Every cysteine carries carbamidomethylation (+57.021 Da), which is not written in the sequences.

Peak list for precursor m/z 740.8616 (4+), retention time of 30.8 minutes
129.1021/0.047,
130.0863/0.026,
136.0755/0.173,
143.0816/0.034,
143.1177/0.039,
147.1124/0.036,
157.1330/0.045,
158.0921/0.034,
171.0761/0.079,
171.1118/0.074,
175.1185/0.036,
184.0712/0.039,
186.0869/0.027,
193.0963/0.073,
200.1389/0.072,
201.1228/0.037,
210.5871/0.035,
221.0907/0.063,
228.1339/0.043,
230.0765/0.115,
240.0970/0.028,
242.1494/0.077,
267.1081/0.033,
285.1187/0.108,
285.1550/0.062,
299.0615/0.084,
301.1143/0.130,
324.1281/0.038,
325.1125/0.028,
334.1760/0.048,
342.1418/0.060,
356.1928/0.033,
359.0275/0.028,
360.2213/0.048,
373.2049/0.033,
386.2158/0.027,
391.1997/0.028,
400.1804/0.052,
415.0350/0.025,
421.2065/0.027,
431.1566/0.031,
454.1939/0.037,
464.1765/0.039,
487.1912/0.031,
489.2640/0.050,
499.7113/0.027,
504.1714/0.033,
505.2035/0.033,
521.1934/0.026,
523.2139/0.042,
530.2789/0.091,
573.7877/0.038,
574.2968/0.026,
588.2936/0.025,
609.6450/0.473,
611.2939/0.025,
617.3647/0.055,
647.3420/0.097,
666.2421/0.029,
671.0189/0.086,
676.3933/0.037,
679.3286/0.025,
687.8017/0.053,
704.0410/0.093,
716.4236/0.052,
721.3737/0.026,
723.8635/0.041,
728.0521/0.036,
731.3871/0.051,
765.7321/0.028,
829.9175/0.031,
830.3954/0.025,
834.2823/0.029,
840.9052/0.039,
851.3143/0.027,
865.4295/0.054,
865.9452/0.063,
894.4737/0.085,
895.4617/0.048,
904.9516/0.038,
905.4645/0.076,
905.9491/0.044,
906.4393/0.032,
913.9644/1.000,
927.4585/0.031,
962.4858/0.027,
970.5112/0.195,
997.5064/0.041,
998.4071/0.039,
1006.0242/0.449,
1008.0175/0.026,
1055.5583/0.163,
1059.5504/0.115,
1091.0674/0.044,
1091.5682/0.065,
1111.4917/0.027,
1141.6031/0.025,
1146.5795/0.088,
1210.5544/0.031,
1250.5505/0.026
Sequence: unidentified
Neutral mass: 2959.417 Da

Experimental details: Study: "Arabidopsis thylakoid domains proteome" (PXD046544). The sample originates from Arabidopsis thaliana. Sample conditions: strain: Col-0; genotype: wild type; material: thylakoid grana fraction. The protease here was trypsin. Spectra were acquired by HCD fragmentation; the instrument was Q Exactive.